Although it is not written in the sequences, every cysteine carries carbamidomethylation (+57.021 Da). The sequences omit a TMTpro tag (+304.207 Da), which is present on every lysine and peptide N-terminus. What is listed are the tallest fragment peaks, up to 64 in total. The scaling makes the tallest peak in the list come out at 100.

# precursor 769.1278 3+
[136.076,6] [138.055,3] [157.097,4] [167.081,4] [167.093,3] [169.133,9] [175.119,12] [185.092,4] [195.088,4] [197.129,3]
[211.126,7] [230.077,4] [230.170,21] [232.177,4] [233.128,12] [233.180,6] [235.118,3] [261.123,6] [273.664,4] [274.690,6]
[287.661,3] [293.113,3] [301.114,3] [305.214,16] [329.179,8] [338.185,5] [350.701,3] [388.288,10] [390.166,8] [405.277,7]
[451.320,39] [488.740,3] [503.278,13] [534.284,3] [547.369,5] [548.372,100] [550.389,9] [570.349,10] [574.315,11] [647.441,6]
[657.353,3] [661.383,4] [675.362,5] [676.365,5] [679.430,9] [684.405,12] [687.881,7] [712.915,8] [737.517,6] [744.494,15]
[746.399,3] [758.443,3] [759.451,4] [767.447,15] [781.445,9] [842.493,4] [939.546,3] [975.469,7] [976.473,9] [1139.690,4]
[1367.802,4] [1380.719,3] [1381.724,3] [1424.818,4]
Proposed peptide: KISSDLDGHPVPK - secure
Modifications: only the fixed ones
Elemental formula: C85[13C]21H176N20[15N]6O29
Theoretical neutral mass: 2304.3623 Da
Precursor mass error: -0.3 ppm
Intensity explained: 50%
Bonds covered: 8 of 12
From protein: Transketolase (Tkt, P50137)
Observed mass: 2304.362 Da
Ion assignments:
[136.076,6][unassigned] [138.055,3][unassigned] [157.097,4][unassigned] [167.081,4][unassigned] [167.093,3][int. GH-CO] [169.133,9][int. PV-CO] [175.119,12][unassigned] [185.092,4][unassigned] [195.088,4][int. GH] [197.129,3][int. PV]
[211.126,7][unassigned] [230.077,4][unassigned] [230.170,21][unassigned] [232.177,4][unassigned] [233.128,12][unassigned] [233.180,6][unassigned] [235.118,3][int. HP] [261.123,6][unassigned] [273.664,4][unassigned] [274.690,6][y2^2]
[287.661,3][unassigned] [293.113,3][unassigned] [301.114,3][unassigned] [305.214,16][tag ion] [329.179,8][unassigned] [338.185,5][unassigned] [350.701,3][unassigned] [388.288,10][unassigned] [390.166,8][unassigned] [405.277,7][unassigned]
[451.320,39][y1] [488.740,3][unassigned] [503.278,13][unassigned] [534.284,3][unassigned] [547.369,5][unassigned] [548.372,100][y2] [550.389,9][unassigned] [570.349,10][b5^2] [574.315,11][unassigned] [647.441,6][y3]
[657.353,3][unassigned] [661.383,4][unassigned] [675.362,5][unassigned] [676.365,5][y10-NH3^2] [679.430,9][unassigned] [684.405,12][b7^2] [687.881,7][unassigned] [712.915,8][b8^2] [737.517,6][b1] [744.494,15][y4]
[746.399,3][unassigned] [758.443,3][unassigned] [759.451,4][unassigned] [767.447,15][unassigned] [781.445,9][b9^2] [842.493,4][unassigned] [939.546,3][unassigned] [975.469,7][unassigned] [976.473,9][unassigned] [1139.690,4][b5]
[1367.802,4][b7] [1380.719,3][unassigned] [1381.724,3][unassigned] [1424.818,4][b8]

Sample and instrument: Material from Rattus norvegicus was analysed. Proteolysis was carried out with trypsin. Fragmentation: HCD; instrument: Q Exactive HF.